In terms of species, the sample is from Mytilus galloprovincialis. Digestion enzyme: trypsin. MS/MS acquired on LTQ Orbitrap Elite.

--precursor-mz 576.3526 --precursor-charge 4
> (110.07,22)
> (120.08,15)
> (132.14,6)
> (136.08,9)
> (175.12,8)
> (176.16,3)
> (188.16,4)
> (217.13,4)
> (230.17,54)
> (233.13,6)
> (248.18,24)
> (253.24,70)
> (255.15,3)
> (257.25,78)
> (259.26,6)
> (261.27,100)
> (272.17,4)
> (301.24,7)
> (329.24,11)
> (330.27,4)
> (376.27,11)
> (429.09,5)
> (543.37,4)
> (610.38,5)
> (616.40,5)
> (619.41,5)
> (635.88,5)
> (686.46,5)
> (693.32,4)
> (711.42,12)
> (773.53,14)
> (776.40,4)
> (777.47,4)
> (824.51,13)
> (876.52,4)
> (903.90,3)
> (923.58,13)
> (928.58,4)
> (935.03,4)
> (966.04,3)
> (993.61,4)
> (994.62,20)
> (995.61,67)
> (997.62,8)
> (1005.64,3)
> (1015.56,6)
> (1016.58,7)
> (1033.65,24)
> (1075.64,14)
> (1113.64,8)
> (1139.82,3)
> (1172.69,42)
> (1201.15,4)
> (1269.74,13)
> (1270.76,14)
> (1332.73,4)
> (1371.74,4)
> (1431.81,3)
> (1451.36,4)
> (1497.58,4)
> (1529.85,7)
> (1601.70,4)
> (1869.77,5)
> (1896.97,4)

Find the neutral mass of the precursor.
The calculation (m/z − 1.00728) × 4 returns 2301.381 Da.

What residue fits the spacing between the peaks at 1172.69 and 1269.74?
The gap comes to 97.05. The residue that fits is proline (P), residue mass 97.05.

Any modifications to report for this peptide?
Yes, the peptide has a TMT 6/10/11-plex tag on the N-terminus, a TMT 6/10/11-plex tag on K2 and a TMT 6/10/11-plex tag on K12.

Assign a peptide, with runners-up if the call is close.
[TMT6plex]-SK[TMT6plex]VPYPPFELGK[TMT6plex]PR (prob. 0.99)

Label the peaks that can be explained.
mz,ion
175.12,y1+
272.17,y2+
686.46,y4+
928.58,y6+
1075.64,y7+
1172.69,y8+
1269.74,y9+
1529.85,y11+
993.61,y13++
773.53,b3+
1033.65,b5+
255.15,y2-NH3+
120.08,imm. F
136.08,imm. Y
230.17,intact tag
1270.76,y9+ iso1

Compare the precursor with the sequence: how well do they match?
Theory gives m/z 576.3527; the error is then -0.2 ppm.